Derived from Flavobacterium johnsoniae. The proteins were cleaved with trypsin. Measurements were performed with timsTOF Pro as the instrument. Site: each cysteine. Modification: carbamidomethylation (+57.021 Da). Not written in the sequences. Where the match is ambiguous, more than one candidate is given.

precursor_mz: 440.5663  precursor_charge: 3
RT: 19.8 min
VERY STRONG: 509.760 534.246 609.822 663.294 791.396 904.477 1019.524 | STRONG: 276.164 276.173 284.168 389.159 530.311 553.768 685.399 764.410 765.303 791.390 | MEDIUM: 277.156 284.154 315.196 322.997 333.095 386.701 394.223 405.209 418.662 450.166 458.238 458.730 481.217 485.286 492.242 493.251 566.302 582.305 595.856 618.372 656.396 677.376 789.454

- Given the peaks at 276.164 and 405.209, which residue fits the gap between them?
  The residue matching the gap of 129.045 is glutamate (E), residue mass 129.043.

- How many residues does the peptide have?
  Length: 11 residues.

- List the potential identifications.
  TSLNLKEEETR
Chance of being right: 99%

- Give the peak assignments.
  276.164 y2
405.209 y3
534.246 y4
663.294 y5
791.390 y6
904.477 y7
509.760 y8 2+
566.302 y9 2+
609.822 y10 2+
458.238 b8 2+